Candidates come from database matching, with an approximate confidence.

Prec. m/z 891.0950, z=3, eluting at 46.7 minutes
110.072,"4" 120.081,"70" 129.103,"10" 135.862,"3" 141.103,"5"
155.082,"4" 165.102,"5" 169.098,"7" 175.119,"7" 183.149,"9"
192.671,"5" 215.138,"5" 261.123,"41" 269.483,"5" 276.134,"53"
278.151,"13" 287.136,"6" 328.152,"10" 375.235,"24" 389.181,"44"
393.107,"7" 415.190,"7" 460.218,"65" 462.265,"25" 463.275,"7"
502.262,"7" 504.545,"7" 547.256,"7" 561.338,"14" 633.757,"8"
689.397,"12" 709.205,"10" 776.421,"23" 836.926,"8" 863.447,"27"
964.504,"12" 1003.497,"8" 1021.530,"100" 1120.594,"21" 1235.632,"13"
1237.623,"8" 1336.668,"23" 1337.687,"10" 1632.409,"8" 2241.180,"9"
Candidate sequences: {"[+42.0106]-AFQASSSSSPETLTDVGTSSQVSSLR": "almost certain"}
Modifications: acetylation on the N-terminus; Error: +0.4 ppm; Bond coverage: 16 of 25; From protein: Protein FAM221A (FAM221A, A4D161); Taxon: Homo sapiens; Precursor neutral mass: 2670.263 Da; Stretches of unproven order: A1-F2, S6-L13, S24-L25
Interpreted peaks: 120.081 F immonium, 175.119 y1, 215.138 int(TL), 261.123 b2, 276.134 int(FQ), 287.136 int(QAS), 328.152 int(PET), 375.235 y3, 389.181 b3, 460.218 b4, 462.265 y4, 502.262 y10-H2O++, 547.256 b5, 561.338 y5, 689.397 y6, 776.421 y7, 863.447 y8, 964.504 y9, 1021.530 y10, 1120.594 y11, 1235.632 y12, 1336.668 y13

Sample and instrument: Sample species: Homo sapiens. Digest: trypsin. Which fragmentation method? HCD.